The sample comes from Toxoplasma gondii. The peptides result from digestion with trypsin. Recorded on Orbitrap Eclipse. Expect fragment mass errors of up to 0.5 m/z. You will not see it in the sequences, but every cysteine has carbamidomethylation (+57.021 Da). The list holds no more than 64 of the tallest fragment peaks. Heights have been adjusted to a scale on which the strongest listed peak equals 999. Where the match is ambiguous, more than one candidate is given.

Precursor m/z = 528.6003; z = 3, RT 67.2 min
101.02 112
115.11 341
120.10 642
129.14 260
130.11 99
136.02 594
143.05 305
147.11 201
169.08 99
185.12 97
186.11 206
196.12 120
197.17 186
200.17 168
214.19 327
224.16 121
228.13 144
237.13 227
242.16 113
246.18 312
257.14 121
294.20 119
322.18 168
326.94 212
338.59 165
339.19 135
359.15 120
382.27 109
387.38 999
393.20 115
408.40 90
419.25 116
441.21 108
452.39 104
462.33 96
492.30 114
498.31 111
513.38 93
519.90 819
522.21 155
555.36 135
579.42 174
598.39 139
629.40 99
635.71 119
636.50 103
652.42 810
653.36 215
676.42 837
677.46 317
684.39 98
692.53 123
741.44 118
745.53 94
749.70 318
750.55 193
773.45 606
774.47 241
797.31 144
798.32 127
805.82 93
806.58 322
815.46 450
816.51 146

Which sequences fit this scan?
1. TYQVATFPPQEFR (prob. 0.99)

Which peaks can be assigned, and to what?
immonium F 120.10
immonium Y 136.02
a2 237.13
y2 322.18
y6²⁺ 387.38
b3 393.20
b4 492.30
y4 579.42
y5 676.42
y5 iso1 677.46
y6 773.45
y6 iso1 774.47

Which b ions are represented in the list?
b3 and b4.

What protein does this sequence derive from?
Uncharacterized protein (TGME49_266630, A0A125YLZ6), residues 186 to 198.

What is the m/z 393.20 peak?
The signal at m/z 393.20 corresponds to b3, namely the first 3 residues (TYQ), charge 1+.

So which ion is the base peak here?
The peak at m/z 387.38 is assigned to y6²⁺, which represents the last 6 residues (PPQEFR), charge 2+.